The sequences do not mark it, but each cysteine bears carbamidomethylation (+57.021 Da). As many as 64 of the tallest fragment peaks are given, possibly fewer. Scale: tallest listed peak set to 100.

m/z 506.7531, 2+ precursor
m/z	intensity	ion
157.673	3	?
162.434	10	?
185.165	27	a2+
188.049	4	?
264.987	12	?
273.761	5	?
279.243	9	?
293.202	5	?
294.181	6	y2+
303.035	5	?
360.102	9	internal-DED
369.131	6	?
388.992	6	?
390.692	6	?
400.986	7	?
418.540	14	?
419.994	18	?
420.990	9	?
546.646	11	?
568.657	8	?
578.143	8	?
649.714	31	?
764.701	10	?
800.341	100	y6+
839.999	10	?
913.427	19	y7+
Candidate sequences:
1. VLDEDFFK 90%
Formula: C48H69N9O15 | Monoisotopic mass: 1011.4913 Da | Precursor mass error: +0.3 ppm | Intensity explained: 45% | Bond coverage: 3 of 7 | From protein: Clathrin light chain (LOC113044322, A0A6P6JK81) | Protein positions: 150-157 | Neutral mass: 1011.492 Da | Order not fixed by the main ion series: D3-F6, F7-K8

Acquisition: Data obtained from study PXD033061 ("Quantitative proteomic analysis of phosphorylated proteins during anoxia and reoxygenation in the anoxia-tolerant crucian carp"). The sample derives from Carassius carassius. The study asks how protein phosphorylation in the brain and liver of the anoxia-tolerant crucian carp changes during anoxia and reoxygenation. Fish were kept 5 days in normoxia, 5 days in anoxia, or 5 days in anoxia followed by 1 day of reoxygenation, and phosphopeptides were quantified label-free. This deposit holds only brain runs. The sample: material: brain; extract: phosphopeptides (TiO2 enrichment). The digesting enzyme was trypsin. The mass spectrometer was Q Exactive.